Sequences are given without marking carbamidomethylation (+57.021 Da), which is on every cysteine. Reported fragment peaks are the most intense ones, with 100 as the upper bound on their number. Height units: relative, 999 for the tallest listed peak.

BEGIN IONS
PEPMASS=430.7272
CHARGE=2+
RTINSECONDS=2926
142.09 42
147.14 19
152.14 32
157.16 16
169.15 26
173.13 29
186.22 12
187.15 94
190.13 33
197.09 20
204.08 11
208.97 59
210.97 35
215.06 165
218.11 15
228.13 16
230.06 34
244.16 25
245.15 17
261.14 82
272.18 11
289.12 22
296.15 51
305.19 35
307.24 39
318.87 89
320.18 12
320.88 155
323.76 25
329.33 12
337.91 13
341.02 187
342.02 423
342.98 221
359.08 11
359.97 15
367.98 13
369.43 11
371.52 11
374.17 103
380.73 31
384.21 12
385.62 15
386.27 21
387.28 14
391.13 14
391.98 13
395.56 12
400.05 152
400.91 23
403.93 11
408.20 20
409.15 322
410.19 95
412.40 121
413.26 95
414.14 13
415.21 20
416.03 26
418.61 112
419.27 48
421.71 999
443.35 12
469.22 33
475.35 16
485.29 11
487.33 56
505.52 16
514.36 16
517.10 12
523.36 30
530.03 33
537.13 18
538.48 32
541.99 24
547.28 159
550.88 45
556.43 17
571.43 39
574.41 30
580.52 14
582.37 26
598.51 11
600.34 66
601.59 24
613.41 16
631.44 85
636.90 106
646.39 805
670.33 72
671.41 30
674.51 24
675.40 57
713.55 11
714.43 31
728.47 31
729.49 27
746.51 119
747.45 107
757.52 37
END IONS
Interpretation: [+43.0058]-ADGSLINK
Match probability: 0.85
Modifications: carbamylation on the N-terminus | Theoretical neutral mass: 859.4399 Da | Precursor mass error: -0.1 ppm | Matched intensity: 24% | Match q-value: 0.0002 | Precursor neutral mass: 859.440 Da | Stretches of unproven order: none
Fragment ions: 421.71 is prec-H2O++, 746.51 is y7, 374.17 is b4, 631.44 is y6, 261.14 is y2, 600.34 is b6, 230.06 is b2, 469.22 is b5-H2O, 714.43 is b7, 728.47 is y7-H2O, 574.41 is y5, 582.37 is b6-H2O

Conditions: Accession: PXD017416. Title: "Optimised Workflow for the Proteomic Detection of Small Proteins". Sampled organism(s): Bacillus subtilis subsp. subtilis str. 168. Sample conditions: strain: 168 trp+; material: cells; extract: Lys-C digest; method: LTQ Orbitrap Elite, CID. Acquired with CID fragmentation. Fragments were measured at unit resolution, so match them within 0.5 m/z.